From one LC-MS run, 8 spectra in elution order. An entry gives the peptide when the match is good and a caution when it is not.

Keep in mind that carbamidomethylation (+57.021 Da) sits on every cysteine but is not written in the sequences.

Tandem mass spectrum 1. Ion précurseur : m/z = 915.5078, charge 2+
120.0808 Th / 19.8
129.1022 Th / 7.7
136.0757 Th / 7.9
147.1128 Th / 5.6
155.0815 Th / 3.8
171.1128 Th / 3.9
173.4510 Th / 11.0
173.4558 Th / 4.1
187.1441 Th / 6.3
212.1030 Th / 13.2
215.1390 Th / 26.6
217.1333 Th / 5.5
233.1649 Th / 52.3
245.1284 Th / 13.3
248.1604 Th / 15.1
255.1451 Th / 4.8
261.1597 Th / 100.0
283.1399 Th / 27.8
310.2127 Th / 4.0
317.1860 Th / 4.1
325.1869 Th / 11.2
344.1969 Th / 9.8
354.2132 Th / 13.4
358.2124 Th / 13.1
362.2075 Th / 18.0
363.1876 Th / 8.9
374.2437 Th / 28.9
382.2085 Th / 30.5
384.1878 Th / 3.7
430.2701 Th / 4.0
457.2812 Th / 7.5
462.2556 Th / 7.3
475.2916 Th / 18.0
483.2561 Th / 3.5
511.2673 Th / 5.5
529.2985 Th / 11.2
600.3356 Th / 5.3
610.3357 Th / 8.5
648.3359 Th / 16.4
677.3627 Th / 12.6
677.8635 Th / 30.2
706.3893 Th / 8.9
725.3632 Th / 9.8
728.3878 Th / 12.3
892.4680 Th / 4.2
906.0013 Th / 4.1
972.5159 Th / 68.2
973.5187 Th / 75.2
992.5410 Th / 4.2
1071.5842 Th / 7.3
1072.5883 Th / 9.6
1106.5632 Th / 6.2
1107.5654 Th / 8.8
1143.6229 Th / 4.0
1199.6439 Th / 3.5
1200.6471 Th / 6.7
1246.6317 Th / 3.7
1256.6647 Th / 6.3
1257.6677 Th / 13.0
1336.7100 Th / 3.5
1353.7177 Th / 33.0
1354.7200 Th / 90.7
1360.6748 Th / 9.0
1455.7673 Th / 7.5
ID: IFLTPGGAVPNIWVDTK at M+2
Chance of being right: 0.99
Calculated mass: 1826.9931 Da | Explained intensity: 82% | Residues whose order the peaks leave open: I1-F2, G7-A8, P10-I12
Labelled peaks:
- immonium F, 120.0808
- y1-H2O, 129.1022
- y1, 147.1128
- internal-PG, 155.0815
- internal-AV, 171.1128
- internal-LT-CO, 187.1441
- internal-PN, 212.1030
- internal-LT, 215.1390
- a2, 233.1649
- y2, 248.1604
- b2, 261.1597
- internal-PGGA, 283.1399
- internal-PNI, 325.1869
- internal-FLT-H2O, 344.1969
- internal-FLT, 362.2075
- y3, 363.1876
- b3, 374.2437
- internal-AVPN, 382.2085
- b4-H2O, 457.2812
- y4, 462.2556
- b4, 475.2916
- internal-PNIW, 511.2673
- internal-PNIWV, 610.3357
- y5, 648.3359
- y13++, 677.3627
- y13++ iso1, 677.8635
- internal-PNIWVD, 725.3632
- y8, 972.5159
- y8 iso1, 973.5187
- y9, 1071.5842
- y9 iso1, 1072.5883
- y11, 1199.6439
- y11 iso1, 1200.6471
- y12, 1256.6647
- y12 iso1, 1257.6677
- y13, 1353.7177
- y13 iso1, 1354.7200

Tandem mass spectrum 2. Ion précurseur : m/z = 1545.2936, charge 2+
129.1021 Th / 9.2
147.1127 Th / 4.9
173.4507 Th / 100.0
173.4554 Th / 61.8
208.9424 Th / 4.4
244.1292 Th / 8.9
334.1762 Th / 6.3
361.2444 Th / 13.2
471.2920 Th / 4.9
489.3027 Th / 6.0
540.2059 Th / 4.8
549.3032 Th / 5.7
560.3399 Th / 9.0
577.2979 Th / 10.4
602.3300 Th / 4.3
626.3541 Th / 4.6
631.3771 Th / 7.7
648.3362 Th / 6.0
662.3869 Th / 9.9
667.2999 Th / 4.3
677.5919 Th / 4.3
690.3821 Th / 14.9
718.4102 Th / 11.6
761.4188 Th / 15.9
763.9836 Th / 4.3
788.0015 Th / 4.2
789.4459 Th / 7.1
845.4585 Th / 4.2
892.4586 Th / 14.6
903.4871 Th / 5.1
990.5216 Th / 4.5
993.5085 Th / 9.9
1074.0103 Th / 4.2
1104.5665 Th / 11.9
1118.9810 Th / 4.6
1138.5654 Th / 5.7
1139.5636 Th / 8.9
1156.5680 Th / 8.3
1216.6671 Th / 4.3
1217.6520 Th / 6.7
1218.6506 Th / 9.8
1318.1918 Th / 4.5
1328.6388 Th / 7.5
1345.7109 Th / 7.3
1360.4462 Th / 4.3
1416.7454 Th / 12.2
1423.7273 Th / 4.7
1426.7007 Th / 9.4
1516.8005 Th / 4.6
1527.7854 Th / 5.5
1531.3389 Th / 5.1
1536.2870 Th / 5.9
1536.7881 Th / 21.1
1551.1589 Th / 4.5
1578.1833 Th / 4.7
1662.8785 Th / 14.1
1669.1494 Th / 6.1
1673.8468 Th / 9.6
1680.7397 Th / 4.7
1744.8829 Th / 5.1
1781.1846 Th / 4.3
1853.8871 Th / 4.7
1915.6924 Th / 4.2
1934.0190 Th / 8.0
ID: KDLGYIAMTYGNVFVAQINSNASAAQTIK at M+1
Chance of being right: 0.80
Next best: KDLGYIAMTYGN[Deamidated]VFVAQINSNASAAQTIK 0.15
Species: Sulfurospirillum multivorans
Labelled peaks (best match):
- y1-H2O, 129.1021
- y1, 147.1127
- b2, 244.1292
- internal-LGY, 334.1762
- y3, 361.2444
- y4-H2O, 471.2920
- y4, 489.3027
- a5, 549.3032
- y5, 560.3399
- b5, 577.2979
- y6, 631.3771
- a6, 662.3869
- b6, 690.3821
- y7, 718.4102
- b7, 761.4188
- y8, 789.4459
- b8, 892.4586
- y9, 903.4871
- y10, 990.5216
- b9, 993.5085
- y11, 1104.5665
- b10-H2O, 1138.5654
- b10-H2O iso1, 1139.5636
- b10, 1156.5680
- y12, 1217.6520
- y12 iso1, 1218.6506
- y13, 1345.7109
- y14, 1416.7454
- b13, 1426.7007
- parent-NH3++, 1536.2870
- parent-NH3++ iso1, 1536.7881
- y16, 1662.8785

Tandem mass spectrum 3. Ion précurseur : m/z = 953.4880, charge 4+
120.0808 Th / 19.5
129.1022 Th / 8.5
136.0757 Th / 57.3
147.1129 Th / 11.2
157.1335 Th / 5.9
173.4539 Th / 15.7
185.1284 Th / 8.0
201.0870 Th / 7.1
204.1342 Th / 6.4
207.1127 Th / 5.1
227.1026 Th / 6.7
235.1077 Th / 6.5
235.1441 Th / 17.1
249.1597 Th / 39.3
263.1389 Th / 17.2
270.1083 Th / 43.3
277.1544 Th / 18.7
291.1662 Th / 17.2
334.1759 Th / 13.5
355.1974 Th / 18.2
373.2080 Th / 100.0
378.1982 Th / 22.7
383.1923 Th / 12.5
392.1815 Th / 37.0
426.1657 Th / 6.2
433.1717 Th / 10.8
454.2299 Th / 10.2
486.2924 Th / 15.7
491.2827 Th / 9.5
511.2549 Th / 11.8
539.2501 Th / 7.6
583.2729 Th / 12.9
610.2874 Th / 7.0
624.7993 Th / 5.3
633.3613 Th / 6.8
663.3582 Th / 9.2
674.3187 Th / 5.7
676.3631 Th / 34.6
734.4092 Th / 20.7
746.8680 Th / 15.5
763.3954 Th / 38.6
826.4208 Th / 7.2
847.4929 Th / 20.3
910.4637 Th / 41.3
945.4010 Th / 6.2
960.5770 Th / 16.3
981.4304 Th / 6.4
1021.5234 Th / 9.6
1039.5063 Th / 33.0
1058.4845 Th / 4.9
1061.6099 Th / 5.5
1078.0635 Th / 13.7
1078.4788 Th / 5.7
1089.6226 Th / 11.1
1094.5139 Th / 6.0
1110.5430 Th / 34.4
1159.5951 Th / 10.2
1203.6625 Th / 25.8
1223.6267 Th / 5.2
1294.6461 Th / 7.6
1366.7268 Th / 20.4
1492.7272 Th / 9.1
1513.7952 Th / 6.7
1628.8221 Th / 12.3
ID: YVAFEGGGEALTALLGNHIQIYPGDIAEFSGQLSSGK at M+1
Chance of being right: 0.90
Calculated mass: 3808.8948 Da | Explained intensity: 62% | Species: Sulfurospirillum multivorans | Residues whose order the peaks leave open: Y1-V2, F4-E5, G6-A10, T12-Q20, P23-D25, G31-Q32
Labelled peaks:
- immonium F, 120.0808
- y1-H2O, 129.1022
- immonium Y, 136.0757
- y1, 147.1129
- internal-AL-CO, 157.1335
- internal-AL, 185.1284
- internal-EA, 201.0870
- y2, 204.1342
- internal-FS-CO, 207.1127
- internal-FS, 235.1077
- a2, 235.1441
- internal-IY-CO, 249.1597
- b2, 263.1389
- internal-PGD, 270.1083
- internal-IY, 277.1544
- y3, 291.1662
- b3, 334.1759
- y4, 378.1982
- internal-PGDI, 383.1923
- internal-YPGD, 433.1717
- internal-PGDIA, 454.2299
- y5, 491.2827
- y10-H2O++, 511.2549
- internal-PGDIAE, 583.2729
- b5, 610.2874
- y7, 676.3631
- y15++, 746.8680
- y8, 763.3954
- y9, 910.4637
- b10, 981.4304
- b20++, 1021.5234
- y10, 1039.5063
- b21++, 1078.0635
- b11, 1094.5139
- y11, 1110.5430
- b22++, 1159.5951
- y12, 1223.6267
- y15, 1492.7272

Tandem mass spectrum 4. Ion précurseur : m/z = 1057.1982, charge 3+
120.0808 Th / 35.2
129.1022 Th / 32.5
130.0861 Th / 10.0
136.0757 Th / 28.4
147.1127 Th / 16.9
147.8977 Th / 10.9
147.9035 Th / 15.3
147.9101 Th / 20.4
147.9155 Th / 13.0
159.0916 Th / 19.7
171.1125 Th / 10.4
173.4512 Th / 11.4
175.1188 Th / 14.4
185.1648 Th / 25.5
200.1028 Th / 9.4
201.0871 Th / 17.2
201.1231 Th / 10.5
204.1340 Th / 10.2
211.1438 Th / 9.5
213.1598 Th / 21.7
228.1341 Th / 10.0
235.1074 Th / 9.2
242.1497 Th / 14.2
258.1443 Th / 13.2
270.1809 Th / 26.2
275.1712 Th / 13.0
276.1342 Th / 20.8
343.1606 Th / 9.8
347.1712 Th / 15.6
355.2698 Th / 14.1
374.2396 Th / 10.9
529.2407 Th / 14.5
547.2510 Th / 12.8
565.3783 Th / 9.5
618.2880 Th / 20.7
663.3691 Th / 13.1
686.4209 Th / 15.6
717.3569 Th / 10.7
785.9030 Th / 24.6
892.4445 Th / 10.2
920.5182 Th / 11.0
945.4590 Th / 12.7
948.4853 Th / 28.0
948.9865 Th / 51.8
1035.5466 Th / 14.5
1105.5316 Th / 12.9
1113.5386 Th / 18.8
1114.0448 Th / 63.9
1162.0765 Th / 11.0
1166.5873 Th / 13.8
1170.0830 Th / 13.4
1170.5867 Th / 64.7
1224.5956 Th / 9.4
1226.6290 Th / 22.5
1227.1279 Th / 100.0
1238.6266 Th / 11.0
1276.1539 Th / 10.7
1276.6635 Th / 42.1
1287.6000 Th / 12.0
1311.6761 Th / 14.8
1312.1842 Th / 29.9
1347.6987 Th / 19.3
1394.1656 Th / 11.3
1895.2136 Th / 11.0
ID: EAFQAAVLIN[Deamidated]TDLPDTTLVAGYSDRFQGR
Chance of being right: 0.35
Next best: EAFQAAVLINTDLPDTTLVAGYSDRFQ[Deamidated]GR 0.10
Labelled peaks (best match):
- immonium F, 120.0808
- immonium Y, 136.0757
- internal-AV, 171.1125
- y1, 175.1188
- internal-VL-CO, 185.1648
- internal-QA, 200.1028
- b2, 201.0871
- internal-LP, 211.1438
- internal-VL, 213.1598
- internal-VAG, 228.1341
- internal-AAV, 242.1497
- internal-FQ, 276.1342
- internal-AFQ, 347.1712
- b5-H2O, 529.2407
- b5, 547.2510
- b6, 618.2880
- y5, 663.3691
- b7, 717.3569
- y14++, 785.9030
- y17++, 948.4853
- y17++ iso1, 948.9865
- y20-NH3++, 1105.5316
- y20++, 1114.0448
- y21-NH3++, 1162.0765
- y21++, 1170.5867
- y22++, 1227.1279
- y23++, 1276.6635
- y24++, 1312.1842
- y25++, 1347.6987

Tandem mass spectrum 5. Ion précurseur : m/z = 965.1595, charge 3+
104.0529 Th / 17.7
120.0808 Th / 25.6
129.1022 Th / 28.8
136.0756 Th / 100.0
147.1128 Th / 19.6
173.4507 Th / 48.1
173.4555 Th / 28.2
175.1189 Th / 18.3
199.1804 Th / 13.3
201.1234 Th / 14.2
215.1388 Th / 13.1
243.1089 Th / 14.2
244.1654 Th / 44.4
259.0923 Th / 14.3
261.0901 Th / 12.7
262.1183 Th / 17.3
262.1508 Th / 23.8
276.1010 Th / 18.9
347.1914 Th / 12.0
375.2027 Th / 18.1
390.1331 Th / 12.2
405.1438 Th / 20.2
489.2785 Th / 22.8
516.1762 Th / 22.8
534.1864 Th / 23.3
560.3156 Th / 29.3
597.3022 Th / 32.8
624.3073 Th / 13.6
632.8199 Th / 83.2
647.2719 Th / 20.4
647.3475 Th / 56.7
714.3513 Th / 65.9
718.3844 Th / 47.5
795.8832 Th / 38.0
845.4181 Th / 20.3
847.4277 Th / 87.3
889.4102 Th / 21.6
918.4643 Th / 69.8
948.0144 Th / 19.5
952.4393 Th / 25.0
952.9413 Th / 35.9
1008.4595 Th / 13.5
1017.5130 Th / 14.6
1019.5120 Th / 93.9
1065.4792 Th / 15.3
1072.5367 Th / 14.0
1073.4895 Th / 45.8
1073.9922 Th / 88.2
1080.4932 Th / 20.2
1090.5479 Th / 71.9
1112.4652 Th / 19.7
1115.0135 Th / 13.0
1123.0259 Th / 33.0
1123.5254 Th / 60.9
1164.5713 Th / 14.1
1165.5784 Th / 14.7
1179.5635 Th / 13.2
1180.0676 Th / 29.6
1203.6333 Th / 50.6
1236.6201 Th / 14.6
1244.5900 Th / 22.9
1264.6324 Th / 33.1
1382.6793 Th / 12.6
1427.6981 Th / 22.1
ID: NFINNKYDIAAYYVIATAEASANLSR at M+1
Chance of being right: 0.99
Calculated mass: 2891.4454 Da | Explained intensity: 53% | Species: Sulfurospirillum multivorans | Residues whose order the peaks leave open: N1-F2, N4-A10, N23-L24
Labelled peaks:
- immonium F, 120.0808
- immonium Y, 136.0756
- y1, 175.1189
- internal-LS, 201.1234
- b2, 262.1183
- y2, 262.1508
- b3, 375.2027
- y4, 489.2785
- y5, 560.3156
- b10++, 597.3022
- b11-NH3++, 624.3073
- b11++, 632.8199
- y6, 647.3475
- b12++, 714.3513
- y7, 718.3844
- b13++, 795.8832
- b14++, 845.4181
- y8, 847.4277
- y9, 918.4643
- y10, 1019.5120
- y11-H2O, 1072.5367
- y11, 1090.5479
- y12, 1203.6333
- b11, 1264.6324
- b12, 1427.6981

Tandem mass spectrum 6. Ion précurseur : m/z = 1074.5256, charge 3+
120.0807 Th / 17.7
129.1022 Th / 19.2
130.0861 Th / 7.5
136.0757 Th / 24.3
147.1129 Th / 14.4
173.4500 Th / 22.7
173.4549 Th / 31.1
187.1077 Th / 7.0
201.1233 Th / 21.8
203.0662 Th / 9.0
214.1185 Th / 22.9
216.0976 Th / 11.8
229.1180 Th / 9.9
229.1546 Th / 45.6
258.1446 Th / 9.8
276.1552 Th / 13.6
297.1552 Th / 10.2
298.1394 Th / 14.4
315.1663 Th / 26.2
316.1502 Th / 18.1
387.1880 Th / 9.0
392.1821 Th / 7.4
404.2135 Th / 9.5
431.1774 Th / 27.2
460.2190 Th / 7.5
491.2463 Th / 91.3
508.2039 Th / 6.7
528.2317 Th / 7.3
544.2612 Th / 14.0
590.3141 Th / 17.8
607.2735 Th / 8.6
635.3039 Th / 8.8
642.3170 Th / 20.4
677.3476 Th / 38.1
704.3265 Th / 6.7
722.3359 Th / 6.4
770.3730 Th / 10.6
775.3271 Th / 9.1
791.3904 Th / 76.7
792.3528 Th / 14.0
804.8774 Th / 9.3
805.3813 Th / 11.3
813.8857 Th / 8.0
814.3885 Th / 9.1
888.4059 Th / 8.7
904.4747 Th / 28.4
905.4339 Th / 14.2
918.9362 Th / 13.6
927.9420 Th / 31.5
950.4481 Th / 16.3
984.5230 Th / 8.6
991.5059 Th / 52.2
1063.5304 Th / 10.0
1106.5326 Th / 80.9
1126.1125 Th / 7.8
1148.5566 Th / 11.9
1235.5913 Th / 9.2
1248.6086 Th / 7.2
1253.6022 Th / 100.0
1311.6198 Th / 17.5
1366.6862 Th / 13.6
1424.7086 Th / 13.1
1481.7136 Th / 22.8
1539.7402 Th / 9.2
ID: VNTYENAIKDYIDSLDIFDSINSVSQEK at M+1
Chance of being right: 0.99
Calculated mass: 3219.5459 Da | Explained intensity: 83% | Species: Sulfurospirillum multivorans | Residues whose order the peaks leave open: V1-N2, Y4-E5, N6-A7, K9-D10
Labelled peaks:
- immonium F, 120.0807
- y1-H2O, 129.1022
- y1-NH3, 130.0861
- immonium Y, 136.0757
- y1, 147.1129
- internal-SV, 187.1077
- internal-SL, 201.1233
- internal-DS, 203.0662
- b2, 214.1185
- internal-NT, 216.0976
- internal-ID, 229.1180
- y2-H2O, 258.1446
- y2, 276.1552
- b3-H2O, 297.1552
- b3-NH3, 298.1394
- b3, 315.1663
- internal-IDS, 316.1502
- y3-NH3, 387.1880
- internal-DYI, 392.1821
- y3, 404.2135
- internal-DSLD, 431.1774
- b4-H2O, 460.2190
- y4, 491.2463
- internal-NTYE, 508.2039
- y5, 590.3141
- b5, 607.2735
- y6, 677.3476
- b13++, 770.3730
- b7-NH3, 775.3271
- y7, 791.3904
- b7, 792.3528
- b14-H2O++, 804.8774
- b14-H2O++ iso1, 805.3813
- b14++, 813.8857
- b14++ iso1, 814.3885
- b8-NH3, 888.4059
- y8, 904.4747
- b8, 905.4339
- b16-H2O++, 918.9362
- b16++, 927.9420
- y9, 991.5059
- y10, 1106.5326
- b10, 1148.5566
- y11-H2O, 1235.5913
- y11, 1253.6022
- b11, 1311.6198
- y12, 1366.6862
- b12, 1424.7086
- y13, 1481.7136
- b13, 1539.7402

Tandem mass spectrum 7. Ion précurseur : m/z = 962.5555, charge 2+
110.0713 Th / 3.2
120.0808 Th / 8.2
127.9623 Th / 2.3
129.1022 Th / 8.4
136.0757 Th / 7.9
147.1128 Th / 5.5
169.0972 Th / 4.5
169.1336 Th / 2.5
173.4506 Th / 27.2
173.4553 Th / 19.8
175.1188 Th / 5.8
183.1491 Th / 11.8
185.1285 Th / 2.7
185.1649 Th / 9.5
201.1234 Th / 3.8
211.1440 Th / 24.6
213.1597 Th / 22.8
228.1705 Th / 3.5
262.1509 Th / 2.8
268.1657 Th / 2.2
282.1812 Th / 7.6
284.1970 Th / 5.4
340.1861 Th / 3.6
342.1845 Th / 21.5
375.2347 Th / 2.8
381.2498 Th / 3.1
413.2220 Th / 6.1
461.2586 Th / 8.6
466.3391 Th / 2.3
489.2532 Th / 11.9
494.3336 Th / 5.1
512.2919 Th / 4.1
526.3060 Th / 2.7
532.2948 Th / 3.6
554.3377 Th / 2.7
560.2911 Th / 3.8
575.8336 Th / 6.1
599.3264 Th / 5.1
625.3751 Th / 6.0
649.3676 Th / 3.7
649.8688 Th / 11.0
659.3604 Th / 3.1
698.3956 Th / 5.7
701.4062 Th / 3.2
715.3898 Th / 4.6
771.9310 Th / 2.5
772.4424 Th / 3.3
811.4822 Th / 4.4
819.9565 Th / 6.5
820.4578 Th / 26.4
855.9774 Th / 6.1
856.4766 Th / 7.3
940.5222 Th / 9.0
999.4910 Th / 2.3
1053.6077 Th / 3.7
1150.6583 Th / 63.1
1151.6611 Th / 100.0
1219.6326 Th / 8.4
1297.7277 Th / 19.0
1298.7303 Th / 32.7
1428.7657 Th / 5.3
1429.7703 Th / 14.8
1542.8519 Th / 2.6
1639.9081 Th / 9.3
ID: VLAPLMFPIEIVSHLSR at M+2
Chance of being right: 0.99
Calculated mass: 1921.0859 Da | Explained intensity: 70% | Species: Sulfurospirillum multivorans | Residues whose order the peaks leave open: V1-L2
Labelled peaks:
- immonium H, 110.0713
- immonium F, 120.0808
- y1, 175.1188
- a2, 185.1649
- b2, 213.1597
- y2, 262.1509
- internal-LAP, 282.1812
- b3, 284.1970
- internal-PIE, 340.1861
- internal-PLM, 342.1845
- y3, 375.2347
- b4, 381.2498
- internal-APLM, 413.2220
- a5, 466.3391
- internal-PLMF, 489.2532
- b5, 494.3336
- y4, 512.2919
- y10++, 575.8336
- y5, 599.3264
- b6, 625.3751
- y11++, 649.3676
- y11++ iso1, 649.8688
- y6, 698.3956
- b7, 772.4424
- y7, 811.4822
- y14++, 819.9565
- y14++ iso1, 820.4578
- y8, 940.5222
- y9, 1053.6077
- y10, 1150.6583
- y10 iso1, 1151.6611
- y11, 1297.7277
- y11 iso1, 1298.7303
- y12, 1428.7657
- y12 iso1, 1429.7703

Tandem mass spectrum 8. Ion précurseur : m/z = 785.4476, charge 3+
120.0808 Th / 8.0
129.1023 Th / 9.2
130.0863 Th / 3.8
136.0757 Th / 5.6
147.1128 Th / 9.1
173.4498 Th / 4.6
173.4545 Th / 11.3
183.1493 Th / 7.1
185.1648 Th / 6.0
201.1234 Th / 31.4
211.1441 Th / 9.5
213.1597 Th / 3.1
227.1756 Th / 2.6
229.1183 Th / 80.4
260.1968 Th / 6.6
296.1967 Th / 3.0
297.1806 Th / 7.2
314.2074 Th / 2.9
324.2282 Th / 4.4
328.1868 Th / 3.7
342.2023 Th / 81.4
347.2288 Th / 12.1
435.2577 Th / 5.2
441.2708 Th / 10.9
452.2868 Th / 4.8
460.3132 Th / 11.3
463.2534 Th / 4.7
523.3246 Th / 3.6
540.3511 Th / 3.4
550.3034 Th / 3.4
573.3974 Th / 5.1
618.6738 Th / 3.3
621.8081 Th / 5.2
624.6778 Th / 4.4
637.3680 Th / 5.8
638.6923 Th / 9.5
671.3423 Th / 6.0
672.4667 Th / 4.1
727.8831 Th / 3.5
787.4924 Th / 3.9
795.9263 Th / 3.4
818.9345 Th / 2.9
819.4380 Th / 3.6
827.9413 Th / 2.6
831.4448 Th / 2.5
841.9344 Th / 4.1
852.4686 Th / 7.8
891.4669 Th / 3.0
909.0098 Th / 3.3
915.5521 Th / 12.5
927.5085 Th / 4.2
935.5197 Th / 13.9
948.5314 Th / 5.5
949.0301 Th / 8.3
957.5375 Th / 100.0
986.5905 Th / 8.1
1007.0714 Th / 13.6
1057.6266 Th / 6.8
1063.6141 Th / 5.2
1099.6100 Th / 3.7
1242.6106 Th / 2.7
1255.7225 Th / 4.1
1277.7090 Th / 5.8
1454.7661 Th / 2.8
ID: unassigned

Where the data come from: Species in the dataset: Sulfurospirillum multivorans and Sulfurospirillum cavolei NBRC 109482. Sample conditions: material: cells; extract: crude extract, short SDS gel cleanup. Digestion protease: trypsin. Fragmentation was carried out by HCD, with Orbitrap Fusion as the instrument.